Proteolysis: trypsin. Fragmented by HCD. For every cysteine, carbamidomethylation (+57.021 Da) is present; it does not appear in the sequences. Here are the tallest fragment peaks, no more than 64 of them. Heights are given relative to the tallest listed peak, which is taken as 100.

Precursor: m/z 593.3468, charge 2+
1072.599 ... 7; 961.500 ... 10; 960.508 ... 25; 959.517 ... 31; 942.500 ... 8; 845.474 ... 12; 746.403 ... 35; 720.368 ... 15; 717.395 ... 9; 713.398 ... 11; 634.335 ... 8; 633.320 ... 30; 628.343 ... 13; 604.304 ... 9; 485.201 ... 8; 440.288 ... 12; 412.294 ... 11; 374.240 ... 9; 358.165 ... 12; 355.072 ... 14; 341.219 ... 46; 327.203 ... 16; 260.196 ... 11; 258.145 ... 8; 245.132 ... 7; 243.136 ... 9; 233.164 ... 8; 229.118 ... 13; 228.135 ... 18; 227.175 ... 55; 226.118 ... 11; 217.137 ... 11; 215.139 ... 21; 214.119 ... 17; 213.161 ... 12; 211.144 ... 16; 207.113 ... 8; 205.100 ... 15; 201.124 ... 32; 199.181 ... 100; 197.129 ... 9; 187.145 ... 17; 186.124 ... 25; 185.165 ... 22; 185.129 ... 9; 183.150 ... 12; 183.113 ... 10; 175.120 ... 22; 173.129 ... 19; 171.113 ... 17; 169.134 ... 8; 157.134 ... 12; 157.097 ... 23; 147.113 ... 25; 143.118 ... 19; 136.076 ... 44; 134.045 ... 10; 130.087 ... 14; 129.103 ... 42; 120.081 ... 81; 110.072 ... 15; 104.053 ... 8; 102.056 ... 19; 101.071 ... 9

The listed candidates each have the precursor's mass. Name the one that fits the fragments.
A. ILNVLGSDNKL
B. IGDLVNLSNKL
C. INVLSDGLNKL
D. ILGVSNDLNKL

Choice A, ILNVLGSDNKL. Looking at matched b and y ions, we get 10 for A, 4 for B, 7 for C and 5 for D.

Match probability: 0.99
Annotated peaks:
  260.196 y2
  374.240 y3
  633.320 y6
  746.403 y7
  845.474 y8
  959.517 y9
  1072.599 y10
  227.175 b2
  341.219 b3
  440.288 b4
  199.181 a2
  412.294 a4
  258.145 internal LGS
  327.203 internal LNV